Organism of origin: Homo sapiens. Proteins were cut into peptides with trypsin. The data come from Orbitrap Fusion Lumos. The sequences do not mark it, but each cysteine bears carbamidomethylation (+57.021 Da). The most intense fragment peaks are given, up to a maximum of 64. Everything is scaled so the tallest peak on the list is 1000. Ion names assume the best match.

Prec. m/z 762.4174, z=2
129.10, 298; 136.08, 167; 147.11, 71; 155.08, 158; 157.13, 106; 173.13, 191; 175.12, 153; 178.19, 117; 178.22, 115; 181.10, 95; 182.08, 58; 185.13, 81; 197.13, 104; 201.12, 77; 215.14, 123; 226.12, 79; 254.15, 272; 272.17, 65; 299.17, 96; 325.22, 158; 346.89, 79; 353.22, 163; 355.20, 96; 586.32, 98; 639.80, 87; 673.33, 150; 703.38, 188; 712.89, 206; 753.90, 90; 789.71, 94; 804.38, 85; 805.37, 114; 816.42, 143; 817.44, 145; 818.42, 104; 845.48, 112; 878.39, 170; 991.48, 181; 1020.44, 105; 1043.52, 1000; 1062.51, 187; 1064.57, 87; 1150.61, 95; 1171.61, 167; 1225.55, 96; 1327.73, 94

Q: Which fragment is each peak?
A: y_1 at 175.12 | y_6 at 703.38 | y_7 at 818.42 | y_9 at 1043.52 | y_10 at 1171.61 | y_10²⁺ at 586.32 | y_12 at 1327.73 | y_13²⁺ at 712.89 | b_2 at 197.13 | b_3 at 254.15 | b_4 at 353.22 | a_4 at 325.22 | parent-NH3²⁺ at 753.90

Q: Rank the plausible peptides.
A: VPGVKPQDWISAAR 0.99

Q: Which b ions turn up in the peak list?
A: b2, b3 and b4.

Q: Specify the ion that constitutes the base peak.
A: Peak at m/z 1043.52, assigned y_9: the last 9 residues (PQDWISAAR), charge 1+.

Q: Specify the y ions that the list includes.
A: y1, y6, y7, y9, y10, y12 and y13.

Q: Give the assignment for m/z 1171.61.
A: The peak at m/z 1171.61 comes from y_10, that is, the last 10 residues (KPQDWISAAR), charge 1+.